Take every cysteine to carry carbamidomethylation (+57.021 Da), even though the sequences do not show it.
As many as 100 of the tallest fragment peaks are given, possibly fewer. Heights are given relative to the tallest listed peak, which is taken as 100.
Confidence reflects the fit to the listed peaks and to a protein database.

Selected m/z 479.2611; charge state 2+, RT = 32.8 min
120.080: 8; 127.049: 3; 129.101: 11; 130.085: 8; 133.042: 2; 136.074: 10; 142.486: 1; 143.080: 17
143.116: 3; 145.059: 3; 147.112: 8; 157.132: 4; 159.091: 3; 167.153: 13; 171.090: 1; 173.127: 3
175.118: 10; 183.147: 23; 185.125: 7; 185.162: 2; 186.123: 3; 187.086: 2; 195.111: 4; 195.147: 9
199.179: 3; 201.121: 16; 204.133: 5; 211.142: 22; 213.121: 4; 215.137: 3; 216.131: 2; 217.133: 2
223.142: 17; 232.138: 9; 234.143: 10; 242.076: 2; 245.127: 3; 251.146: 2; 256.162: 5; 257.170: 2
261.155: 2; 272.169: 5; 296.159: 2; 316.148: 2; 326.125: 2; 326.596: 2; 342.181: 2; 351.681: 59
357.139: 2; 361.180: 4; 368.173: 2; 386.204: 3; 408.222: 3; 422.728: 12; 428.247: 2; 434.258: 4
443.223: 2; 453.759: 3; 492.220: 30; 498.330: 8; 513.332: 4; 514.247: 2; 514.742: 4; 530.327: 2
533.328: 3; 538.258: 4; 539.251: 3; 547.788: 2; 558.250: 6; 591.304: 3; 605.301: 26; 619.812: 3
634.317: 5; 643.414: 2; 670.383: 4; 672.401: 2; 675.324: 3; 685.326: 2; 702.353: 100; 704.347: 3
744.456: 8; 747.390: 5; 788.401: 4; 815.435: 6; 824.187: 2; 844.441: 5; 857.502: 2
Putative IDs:
#1 AALPLMEGR (0.99)
Modified residues: none | Molecular formula: C41H72N12O12S | Calculated mass: 956.5113 Da | Bonds covered: 7 of 8 | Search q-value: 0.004 | Precursor neutral mass: 956.508 Da | Stretches of unproven order: none
Annotation:
m/z 702.353: y6
m/z 351.681: y6++
m/z 492.220: y4
m/z 605.301: y5
m/z 183.147: internal LP-CO
m/z 211.142: internal LP
m/z 143.080: b2
m/z 175.118: y1
m/z 232.138: y2
m/z 185.125: internal AL
m/z 815.435: y7
m/z 256.162: b3
m/z 361.180: y3
m/z 157.132: internal AL-CO
m/z 408.222: y7++
m/z 685.326: y6-NH3
m/z 342.181: internal PLM

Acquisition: Peptides were generated by digestion with trypsin. Acquired on Orbitrap Exploris 480 with HCD.